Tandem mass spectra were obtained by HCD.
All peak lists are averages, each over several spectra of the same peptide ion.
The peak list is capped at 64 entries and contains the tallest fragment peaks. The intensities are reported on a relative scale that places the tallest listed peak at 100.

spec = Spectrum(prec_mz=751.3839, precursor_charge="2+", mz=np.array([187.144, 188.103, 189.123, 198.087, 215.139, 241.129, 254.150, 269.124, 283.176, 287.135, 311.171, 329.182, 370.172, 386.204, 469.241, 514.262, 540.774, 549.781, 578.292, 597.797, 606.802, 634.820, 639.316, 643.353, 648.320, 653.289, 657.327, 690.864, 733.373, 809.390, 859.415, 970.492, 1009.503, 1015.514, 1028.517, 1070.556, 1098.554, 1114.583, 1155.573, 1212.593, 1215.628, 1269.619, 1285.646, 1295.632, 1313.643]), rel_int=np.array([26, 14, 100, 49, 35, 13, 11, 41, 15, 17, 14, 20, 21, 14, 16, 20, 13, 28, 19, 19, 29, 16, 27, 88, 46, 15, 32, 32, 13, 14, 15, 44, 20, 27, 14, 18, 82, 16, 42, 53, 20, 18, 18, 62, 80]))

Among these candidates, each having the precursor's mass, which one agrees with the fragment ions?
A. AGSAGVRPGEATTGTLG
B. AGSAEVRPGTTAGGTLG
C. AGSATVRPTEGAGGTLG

Final answer: C, AGSATVRPTEGAGGTLG.

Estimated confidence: 99%
Matched peaks: 187.144 internal TL-CO, 188.103 a3, 189.123 y2, 198.087 b3-H2O, 215.139 internal TL, 269.124 b4-H2O, 287.135 b4, 329.182 y4-H2O, 370.172 b5-H2O, 386.204 y5-H2O, 469.241 b6-H2O, 514.262 b11++, 540.774 b12-H2O++, 549.781 b12++, 578.292 b13++, 597.797 b14-H2O++, 606.802 b14++, 643.353 b7, 648.320 b15-H2O++, 657.327 b15++, 859.415 y10, 970.492 b10, 1009.503 b11-H2O, 1015.514 y11, 1070.556 a12, 1098.554 b12, 1114.583 y12, 1155.573 b13, 1212.593 b14, 1215.628 y13, 1285.646 a15, 1295.632 b15-H2O, 1313.643 b15